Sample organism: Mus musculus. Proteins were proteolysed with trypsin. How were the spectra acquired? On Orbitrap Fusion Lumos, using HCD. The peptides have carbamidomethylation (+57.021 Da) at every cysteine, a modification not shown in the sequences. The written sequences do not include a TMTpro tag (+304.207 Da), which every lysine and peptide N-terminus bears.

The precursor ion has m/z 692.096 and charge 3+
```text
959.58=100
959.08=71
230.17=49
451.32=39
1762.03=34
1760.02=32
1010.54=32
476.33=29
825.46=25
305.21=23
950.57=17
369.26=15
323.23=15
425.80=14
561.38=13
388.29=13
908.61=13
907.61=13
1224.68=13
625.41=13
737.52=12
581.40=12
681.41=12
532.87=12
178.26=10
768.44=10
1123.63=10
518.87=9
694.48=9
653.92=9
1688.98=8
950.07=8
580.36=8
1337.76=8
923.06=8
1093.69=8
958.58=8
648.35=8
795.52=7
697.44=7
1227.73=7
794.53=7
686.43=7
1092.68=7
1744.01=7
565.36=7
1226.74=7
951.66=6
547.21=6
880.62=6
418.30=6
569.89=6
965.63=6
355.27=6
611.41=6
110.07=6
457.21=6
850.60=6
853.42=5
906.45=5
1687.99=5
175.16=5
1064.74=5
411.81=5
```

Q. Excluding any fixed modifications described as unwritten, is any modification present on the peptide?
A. No, none.

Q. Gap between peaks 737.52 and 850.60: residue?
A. The gap equals 113.08 and corresponds to leucine or isoleucine (L/I), which has a residue mass of 113.08.

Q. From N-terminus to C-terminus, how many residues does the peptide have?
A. Number of residues: 11.

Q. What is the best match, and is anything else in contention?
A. KITIGQGSTEK (near certain)

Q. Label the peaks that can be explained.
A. 305.21: tag ion; 369.26: b1++; 425.80: b2++; 451.32: y1; 476.33: b3++; 532.87: b4++; 561.38: b5++; 580.36: y2; 625.41: b6++; 653.92: b7++; 681.41: y3; 686.43: prec-NH3+++; 697.44: b8++; 737.52: b1; 768.44: y4; 825.46: y5; 850.60: b2; 1010.54: y7; 1064.74: b4; 1123.63: y8; 1224.68: y9; 1337.76: y10